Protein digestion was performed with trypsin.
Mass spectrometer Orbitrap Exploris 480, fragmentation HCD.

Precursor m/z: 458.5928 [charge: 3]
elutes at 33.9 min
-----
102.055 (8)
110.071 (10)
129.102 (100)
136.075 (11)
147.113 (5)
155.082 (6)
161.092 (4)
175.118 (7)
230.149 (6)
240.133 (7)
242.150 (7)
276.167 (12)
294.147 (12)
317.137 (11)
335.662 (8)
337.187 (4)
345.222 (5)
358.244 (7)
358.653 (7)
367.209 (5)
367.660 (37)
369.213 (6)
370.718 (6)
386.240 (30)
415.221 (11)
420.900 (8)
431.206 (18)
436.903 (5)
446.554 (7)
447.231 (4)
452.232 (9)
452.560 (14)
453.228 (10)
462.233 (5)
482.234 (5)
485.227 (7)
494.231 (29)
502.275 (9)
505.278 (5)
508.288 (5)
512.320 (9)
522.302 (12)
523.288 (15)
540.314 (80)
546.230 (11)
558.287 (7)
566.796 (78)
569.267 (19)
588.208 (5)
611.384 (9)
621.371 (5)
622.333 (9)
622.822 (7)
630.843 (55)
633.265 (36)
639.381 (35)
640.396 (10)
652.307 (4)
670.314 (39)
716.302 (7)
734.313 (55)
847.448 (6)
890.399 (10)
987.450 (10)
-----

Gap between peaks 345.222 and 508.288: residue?
A residue mass of 163.063, that of tyrosine (Y), matches the observed gap of 163.066.

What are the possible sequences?
LKERPNQYVAR, 0.99

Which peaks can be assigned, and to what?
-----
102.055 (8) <imm E>
110.071 (10) <n/a>
129.102 (100) <n/a>
136.075 (11) <imm Y>
147.113 (5) <n/a>
155.082 (6) <n/a>
161.092 (4) <n/a>
175.118 (7) <y1>
230.149 (6) <n/a>
240.133 (7) <n/a>
242.150 (7) <n/a>
276.167 (12) <n/a>
294.147 (12) <n/a>
317.137 (11) <n/a>
335.662 (8) <n/a>
337.187 (4) <n/a>
345.222 (5) <y3>
358.244 (7) <n/a>
358.653 (7) <n/a>
367.209 (5) <n/a>
367.660 (37) <n/a>
369.213 (6) <n/a>
370.718 (6) <n/a>
386.240 (30) <n/a>
415.221 (11) <n/a>
420.900 (8) <y10+++>
431.206 (18) <n/a>
436.903 (5) <n/a>
446.554 (7) <n/a>
447.231 (4) <n/a>
452.232 (9) <n/a>
452.560 (14) <n/a>
453.228 (10) <n/a>
462.233 (5) <n/a>
482.234 (5) <n/a>
485.227 (7) <n/a>
494.231 (29) <n/a>
502.275 (9) <y8++>
505.278 (5) <n/a>
508.288 (5) <y4>
512.320 (9) <n/a>
522.302 (12) <n/a>
523.288 (15) <n/a>
540.314 (80) <n/a>
546.230 (11) <n/a>
558.287 (7) <y9-NH3++>
566.796 (78) <y9++>
569.267 (19) <n/a>
588.208 (5) <n/a>
611.384 (9) <n/a>
621.371 (5) <n/a>
622.333 (9) <y10-NH3++>
622.822 (7) <n/a>
630.843 (55) <y10++>
633.265 (36) <n/a>
639.381 (35) <n/a>
640.396 (10) <n/a>
652.307 (4) <n/a>
670.314 (39) <n/a>
716.302 (7) <n/a>
734.313 (55) <n/a>
847.448 (6) <y7>
890.399 (10) <n/a>
987.450 (10) <n/a>
-----
Further peaks fit a co-eluting peptide: KGSIPGVTSDHM[Oxidation]K/3 at m/z 458.23, with y1 147.113, y2 294.147, b4 386.240, y3 431.206, b6 540.314, y4 546.230, y5 633.265, b7 639.381, y6 734.313, y8 890.399, y9 987.450